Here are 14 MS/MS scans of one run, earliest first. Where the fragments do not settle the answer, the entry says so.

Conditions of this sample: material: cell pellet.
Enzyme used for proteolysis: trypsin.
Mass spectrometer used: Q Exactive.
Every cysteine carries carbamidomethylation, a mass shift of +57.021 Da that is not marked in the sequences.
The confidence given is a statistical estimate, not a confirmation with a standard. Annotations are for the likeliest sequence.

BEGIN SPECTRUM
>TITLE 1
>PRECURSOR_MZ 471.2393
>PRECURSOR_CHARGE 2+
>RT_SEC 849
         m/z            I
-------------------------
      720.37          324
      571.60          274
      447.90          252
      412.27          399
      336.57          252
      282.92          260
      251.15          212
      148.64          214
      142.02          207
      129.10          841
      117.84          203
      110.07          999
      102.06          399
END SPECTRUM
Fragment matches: -
Rank 1: no confident match

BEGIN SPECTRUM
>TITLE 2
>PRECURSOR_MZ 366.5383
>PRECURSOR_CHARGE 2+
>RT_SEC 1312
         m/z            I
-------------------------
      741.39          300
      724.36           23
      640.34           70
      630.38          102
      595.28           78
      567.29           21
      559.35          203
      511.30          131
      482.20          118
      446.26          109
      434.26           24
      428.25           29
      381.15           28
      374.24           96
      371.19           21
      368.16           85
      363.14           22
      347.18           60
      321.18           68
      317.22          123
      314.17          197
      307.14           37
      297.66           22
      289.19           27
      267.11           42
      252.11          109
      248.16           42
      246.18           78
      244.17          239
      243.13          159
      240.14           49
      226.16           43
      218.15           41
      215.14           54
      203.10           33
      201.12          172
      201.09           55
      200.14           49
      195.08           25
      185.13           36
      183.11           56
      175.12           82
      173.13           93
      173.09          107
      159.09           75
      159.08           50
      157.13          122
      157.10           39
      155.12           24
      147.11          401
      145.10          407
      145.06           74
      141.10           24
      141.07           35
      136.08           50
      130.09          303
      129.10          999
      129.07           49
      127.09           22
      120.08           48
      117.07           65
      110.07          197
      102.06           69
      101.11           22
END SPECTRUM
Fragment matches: -
Rank 1: none found

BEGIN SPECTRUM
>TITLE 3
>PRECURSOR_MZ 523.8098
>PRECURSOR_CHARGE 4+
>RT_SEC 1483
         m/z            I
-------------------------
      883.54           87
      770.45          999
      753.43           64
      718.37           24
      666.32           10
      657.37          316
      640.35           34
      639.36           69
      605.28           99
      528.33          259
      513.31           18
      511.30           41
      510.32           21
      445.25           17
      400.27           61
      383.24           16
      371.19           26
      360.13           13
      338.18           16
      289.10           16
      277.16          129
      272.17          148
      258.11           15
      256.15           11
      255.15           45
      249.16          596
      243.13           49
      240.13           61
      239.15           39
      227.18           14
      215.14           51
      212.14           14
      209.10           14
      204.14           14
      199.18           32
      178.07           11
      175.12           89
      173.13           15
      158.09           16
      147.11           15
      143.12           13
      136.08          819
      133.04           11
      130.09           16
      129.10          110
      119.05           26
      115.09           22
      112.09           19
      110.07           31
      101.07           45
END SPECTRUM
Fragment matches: -
Rank 1: no peptide assigned
Seems to contain ions of: YILEQKPR (2+, m/z 523.81): y1 175.12, y2 272.17, b2 277.16, y3 400.27, y4 528.33, y5 657.37, y6 770.45, y7 883.54

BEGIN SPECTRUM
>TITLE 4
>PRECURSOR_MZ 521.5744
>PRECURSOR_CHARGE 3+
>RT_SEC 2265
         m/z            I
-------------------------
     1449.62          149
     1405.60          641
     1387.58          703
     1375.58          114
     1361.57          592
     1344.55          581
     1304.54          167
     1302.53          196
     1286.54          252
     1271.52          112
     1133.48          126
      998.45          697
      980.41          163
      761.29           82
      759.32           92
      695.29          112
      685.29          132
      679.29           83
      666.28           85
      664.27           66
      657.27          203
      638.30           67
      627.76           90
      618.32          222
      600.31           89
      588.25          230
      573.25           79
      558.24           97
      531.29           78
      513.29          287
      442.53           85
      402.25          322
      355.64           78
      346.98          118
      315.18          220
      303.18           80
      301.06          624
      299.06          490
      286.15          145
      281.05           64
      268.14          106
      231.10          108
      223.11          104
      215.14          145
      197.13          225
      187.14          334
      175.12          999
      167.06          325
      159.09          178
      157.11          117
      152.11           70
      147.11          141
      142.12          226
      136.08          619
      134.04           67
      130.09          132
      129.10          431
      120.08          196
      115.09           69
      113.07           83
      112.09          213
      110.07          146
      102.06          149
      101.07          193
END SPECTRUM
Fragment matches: -
Rank 1: not identified

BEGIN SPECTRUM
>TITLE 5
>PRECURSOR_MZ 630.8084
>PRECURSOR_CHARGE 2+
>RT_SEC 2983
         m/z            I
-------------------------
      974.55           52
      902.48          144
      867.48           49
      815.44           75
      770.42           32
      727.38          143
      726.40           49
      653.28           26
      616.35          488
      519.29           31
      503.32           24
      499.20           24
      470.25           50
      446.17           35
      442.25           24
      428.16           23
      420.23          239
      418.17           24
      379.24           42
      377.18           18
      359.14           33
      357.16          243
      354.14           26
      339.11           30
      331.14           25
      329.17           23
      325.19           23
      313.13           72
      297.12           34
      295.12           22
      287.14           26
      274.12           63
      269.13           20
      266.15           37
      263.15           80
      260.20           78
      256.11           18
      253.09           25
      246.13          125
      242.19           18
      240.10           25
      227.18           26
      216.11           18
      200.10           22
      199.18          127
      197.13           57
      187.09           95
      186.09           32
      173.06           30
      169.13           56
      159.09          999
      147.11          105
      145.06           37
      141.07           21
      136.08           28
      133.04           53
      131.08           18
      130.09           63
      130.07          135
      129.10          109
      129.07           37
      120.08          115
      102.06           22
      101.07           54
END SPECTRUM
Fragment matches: -
Rank 1: no confident match

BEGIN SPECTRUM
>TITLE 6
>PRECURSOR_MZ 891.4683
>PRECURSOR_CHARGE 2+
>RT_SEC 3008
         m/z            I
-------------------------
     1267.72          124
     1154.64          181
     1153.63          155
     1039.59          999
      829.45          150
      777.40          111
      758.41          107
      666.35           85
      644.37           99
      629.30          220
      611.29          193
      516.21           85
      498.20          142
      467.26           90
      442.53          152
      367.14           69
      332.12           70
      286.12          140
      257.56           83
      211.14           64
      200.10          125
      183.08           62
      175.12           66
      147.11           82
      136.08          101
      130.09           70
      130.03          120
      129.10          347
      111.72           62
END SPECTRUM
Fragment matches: -
Rank 1: unknown

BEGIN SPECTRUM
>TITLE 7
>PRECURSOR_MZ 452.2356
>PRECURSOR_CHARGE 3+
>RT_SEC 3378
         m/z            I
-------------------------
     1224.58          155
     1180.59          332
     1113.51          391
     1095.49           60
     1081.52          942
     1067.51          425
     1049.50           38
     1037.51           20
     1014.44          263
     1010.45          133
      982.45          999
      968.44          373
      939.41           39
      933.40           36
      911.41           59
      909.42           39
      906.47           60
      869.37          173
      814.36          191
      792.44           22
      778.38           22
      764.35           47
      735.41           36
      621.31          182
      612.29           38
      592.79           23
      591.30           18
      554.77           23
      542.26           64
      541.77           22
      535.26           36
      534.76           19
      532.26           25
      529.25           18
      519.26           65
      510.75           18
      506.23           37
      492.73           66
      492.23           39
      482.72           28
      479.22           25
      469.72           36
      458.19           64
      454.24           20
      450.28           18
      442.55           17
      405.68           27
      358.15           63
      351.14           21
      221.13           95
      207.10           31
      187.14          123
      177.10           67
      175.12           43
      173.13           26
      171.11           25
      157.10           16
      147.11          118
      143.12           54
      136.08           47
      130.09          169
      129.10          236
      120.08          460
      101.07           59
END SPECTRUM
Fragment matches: -
Rank 1: no reliable match

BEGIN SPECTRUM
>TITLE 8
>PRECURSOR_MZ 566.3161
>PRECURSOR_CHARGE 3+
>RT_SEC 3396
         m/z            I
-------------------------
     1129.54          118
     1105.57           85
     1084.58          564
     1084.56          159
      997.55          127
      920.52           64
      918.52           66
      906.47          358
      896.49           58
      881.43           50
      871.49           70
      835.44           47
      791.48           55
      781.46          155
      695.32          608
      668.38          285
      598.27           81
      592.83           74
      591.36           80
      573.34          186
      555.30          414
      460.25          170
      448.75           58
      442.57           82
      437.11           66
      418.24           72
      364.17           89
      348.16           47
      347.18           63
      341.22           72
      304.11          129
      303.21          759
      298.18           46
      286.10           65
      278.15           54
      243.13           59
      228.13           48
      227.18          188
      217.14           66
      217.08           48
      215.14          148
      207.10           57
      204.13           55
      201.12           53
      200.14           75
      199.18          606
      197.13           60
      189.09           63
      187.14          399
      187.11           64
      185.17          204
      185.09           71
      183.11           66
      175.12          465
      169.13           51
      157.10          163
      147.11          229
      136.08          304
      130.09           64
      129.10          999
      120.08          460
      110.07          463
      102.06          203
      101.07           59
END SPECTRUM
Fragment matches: -
Rank 1: none found

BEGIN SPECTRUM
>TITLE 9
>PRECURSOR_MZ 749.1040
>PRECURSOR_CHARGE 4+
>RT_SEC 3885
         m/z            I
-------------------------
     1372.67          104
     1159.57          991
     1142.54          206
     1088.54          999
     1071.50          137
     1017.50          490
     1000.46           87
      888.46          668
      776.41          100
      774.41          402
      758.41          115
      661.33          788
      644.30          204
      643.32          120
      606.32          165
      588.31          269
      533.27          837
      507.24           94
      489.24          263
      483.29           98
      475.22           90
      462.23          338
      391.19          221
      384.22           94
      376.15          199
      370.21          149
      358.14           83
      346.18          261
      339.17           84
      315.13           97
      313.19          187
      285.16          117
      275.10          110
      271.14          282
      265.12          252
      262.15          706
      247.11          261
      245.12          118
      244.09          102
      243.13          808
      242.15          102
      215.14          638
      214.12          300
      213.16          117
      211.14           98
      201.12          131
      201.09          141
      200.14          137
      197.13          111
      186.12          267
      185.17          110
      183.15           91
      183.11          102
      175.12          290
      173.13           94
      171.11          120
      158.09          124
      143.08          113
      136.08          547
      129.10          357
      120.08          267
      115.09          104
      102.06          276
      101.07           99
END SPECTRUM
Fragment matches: -
Rank 1: unassigned
Seems to contain ions of: LEYTVIGVNVAAENLQAAESR (3+, m/z 749.73): y1 175.12, b2 243.13, y2 262.15, y3 391.19, y4 462.23, b4 507.24, y5 533.27, b5 606.32, y6 661.33, y7 774.41, y8 888.46, y9 1017.50, y10 1088.54, y11 1159.57

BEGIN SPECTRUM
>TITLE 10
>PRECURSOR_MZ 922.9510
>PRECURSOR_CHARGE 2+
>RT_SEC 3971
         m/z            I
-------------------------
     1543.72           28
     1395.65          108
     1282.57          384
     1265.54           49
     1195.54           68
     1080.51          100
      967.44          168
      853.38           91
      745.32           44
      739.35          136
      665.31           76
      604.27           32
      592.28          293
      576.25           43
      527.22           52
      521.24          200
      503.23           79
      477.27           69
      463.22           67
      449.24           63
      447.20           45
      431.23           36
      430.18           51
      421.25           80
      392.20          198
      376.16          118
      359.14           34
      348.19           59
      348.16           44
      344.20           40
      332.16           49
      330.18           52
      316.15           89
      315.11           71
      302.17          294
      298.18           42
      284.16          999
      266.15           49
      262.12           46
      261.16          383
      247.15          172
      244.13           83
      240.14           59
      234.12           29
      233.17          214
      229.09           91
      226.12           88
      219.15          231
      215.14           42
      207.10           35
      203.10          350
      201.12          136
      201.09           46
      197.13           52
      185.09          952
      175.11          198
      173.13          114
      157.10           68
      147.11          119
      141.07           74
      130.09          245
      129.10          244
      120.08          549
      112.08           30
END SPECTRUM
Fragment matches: -
Rank 1: unknown
Seems to contain ions of: TTVFLSDINNFAEMNK (2+, m/z 922.45): y1 147.11, b2 203.10, y2 261.16, b3 302.17, y3 392.20, b4 449.24, y4 521.24, y5 592.28, y6 739.35, y7 853.38, y9 1080.51, y10 1195.54, y11 1282.57

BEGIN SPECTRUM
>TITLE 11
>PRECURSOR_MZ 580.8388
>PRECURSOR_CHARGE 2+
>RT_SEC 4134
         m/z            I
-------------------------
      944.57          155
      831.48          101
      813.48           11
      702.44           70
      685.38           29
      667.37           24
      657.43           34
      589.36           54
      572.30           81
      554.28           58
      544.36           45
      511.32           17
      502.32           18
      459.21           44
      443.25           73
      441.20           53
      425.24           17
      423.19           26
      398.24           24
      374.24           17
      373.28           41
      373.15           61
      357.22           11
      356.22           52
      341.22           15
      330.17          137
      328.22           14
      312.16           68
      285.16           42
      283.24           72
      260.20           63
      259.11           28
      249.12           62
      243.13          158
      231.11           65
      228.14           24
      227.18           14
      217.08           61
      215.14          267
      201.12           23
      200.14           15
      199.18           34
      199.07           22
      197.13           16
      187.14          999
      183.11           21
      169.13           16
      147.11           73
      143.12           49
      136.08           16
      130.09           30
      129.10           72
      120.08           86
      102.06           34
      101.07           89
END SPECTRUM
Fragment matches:
m/z 102.06: a1
m/z 120.08: imm(F)
m/z 129.10: y1-18
m/z 130.09: y1-17
m/z 147.11: y1
m/z 249.12: a2
m/z 259.11: b2-18
m/z 260.20: y2
m/z 357.22: y3-17
m/z 373.15: b3-18
m/z 374.24: y3
m/z 657.43: y6
Rank 1: EFNLLGLNLK
Match confidence: 85%
Monoisotopic mass: 1159.6601 Da; Matched intensity: 15%
Likely interfering peptide: TILELSELIK (2+, m/z 579.86): b2 215.14, b3 328.22, y3 373.28, y4 502.32, y5 589.36, y6 702.44, y7 831.48, y8 944.57

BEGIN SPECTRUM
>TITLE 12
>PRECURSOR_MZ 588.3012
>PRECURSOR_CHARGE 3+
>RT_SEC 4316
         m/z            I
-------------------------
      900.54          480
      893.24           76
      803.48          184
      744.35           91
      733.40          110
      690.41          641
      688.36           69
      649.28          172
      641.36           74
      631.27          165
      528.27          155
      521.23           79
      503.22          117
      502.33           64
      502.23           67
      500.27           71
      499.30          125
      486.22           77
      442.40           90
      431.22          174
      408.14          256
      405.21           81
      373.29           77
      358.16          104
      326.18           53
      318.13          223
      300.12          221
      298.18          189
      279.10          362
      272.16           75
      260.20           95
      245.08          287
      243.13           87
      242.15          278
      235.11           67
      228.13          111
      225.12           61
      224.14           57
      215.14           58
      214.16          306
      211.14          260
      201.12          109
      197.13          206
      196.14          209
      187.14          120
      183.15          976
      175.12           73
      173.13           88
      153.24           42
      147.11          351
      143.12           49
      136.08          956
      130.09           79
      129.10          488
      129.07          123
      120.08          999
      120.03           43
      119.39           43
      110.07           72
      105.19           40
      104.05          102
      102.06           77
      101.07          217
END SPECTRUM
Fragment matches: -
Rank 1: no reliable match

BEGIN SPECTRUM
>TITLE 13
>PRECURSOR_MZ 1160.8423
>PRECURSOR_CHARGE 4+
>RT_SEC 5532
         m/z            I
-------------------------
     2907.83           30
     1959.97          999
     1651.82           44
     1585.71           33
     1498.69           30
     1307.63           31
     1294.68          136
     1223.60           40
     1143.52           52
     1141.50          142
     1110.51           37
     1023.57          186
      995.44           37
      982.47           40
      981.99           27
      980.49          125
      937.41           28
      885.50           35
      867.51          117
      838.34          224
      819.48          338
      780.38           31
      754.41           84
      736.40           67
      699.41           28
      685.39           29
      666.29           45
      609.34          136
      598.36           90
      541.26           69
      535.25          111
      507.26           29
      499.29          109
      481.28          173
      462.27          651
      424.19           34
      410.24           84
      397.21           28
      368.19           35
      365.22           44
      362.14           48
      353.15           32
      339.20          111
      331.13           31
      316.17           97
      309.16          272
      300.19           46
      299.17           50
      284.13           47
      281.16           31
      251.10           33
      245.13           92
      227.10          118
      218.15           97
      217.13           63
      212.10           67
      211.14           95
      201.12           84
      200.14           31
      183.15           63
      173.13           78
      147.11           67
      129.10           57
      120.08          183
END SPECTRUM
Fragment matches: -
Rank 1: none found

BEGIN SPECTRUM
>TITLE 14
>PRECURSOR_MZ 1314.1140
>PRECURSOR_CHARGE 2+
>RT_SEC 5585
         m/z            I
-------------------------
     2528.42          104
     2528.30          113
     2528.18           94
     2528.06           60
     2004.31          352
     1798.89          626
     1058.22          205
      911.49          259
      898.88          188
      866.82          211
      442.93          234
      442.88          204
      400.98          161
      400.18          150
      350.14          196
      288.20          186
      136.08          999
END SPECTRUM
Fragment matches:
m/z 136.08: imm(Y)
m/z 288.20: y2
m/z 350.14: b3
m/z 911.49: y7
m/z 1798.89: y15
Rank 1: DAYYCGVPYGVQDIDFIFSELR
Match confidence: 60%